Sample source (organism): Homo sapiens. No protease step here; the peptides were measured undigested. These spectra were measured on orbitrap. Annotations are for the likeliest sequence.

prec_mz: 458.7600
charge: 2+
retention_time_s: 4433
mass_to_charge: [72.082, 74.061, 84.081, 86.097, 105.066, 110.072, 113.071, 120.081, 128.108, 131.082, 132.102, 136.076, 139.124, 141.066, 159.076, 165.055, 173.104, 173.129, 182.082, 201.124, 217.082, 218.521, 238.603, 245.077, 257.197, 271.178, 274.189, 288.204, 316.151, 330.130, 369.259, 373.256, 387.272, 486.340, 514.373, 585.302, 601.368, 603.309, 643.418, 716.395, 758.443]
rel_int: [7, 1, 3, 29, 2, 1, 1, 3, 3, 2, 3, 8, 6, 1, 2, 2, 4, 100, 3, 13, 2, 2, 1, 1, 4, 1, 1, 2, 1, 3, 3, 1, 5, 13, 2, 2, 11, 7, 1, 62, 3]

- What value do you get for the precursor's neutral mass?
  Multiplying (m/z − 1.00728) by 2 gives a neutral mass of 915.505 Da.

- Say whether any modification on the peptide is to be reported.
  No.

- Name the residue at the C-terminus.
  That is leucine or isoleucine (L/I).

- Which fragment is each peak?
  immonium V 72.082
immonium L/I 86.097
y1 132.102
a2 173.129
b2 201.124
y2-NH3 271.178
y2 288.204
b3 316.151
int. DDV 330.130
y3-H2O 369.259
y3 387.272
y4 486.340
y5 601.368
y6 716.395

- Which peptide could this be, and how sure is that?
    SIDDVVRL	near certain

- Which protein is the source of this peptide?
  Menin (MEN1, O00255), residues 15 to 22.

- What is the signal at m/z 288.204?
  Assignment for m/z 288.204: y2, i.e. the last 2 residues (RL), charge 1+.